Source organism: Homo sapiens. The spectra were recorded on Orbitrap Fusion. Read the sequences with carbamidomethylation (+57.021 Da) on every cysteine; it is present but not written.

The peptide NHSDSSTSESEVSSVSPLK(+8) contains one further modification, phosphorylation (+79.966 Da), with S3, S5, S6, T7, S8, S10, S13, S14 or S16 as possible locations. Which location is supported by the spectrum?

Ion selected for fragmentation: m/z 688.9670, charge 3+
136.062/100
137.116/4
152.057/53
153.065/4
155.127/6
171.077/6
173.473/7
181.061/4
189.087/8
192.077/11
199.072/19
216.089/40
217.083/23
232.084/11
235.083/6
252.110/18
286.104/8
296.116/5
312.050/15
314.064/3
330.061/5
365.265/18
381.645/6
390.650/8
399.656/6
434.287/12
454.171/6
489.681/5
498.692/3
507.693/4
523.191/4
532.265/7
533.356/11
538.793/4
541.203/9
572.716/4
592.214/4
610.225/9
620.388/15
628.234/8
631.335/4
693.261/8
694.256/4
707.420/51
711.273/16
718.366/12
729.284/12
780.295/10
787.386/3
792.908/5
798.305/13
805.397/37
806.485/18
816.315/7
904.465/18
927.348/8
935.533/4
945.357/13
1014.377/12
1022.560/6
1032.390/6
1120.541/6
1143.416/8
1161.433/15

NHSDSSTSESEVSSVS(ph)PLK(+8), with S16 as the site. With the modification on S16 there is a fit to y4 at 532.265 and y5 at 631.335; with it on S14 there is not. The signal assigned to y4 at 532.265, y5 at 631.335 and y6 at 718.366 is compatible with S16 and not with S13. Fits S16, not S10: y7 at 805.397, y8 at 904.465 and b11 at 1161.433.

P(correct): 0.98
Ion assignments:
* 137.12 = y1-H2O
* 155.13 = y1
* 171.08 = internal-ST-H2O
* 189.09 = internal-ST
* 199.07 = internal-SE-H2O
* 217.08 = internal-SE
* 235.08 = b2-NH3
* 252.11 = b2
* 365.27 = y3
* 399.66 = b8-H2O²⁺
* 434.29 = y4-H3PO4
* 454.17 = b4
* 507.69 = b10-H2O²⁺
* 523.19 = b5-H2O
* 532.27 = y4
* 533.36 = y5-H3PO4
* 541.20 = b5
* 610.23 = b6-H2O
* 620.39 = y6-H3PO4
* 628.23 = b6
* 631.34 = y5
* 707.42 = y7-H3PO4
* 711.27 = b7-H2O
* 718.37 = y6
* 729.28 = b7
* 787.39 = y7-H2O
* 798.31 = b8-H2O
* 805.40 = y7
* 806.49 = y8-H3PO4
* 816.32 = b8
* 904.47 = y8
* 927.35 = b9-H2O
* 935.53 = y9-H3PO4
* 945.36 = b9
* 1014.38 = b10-H2O
* 1022.56 = y10-H3PO4
* 1032.39 = b10
* 1120.54 = y10
* 1143.42 = b11-H2O
* 1161.43 = b11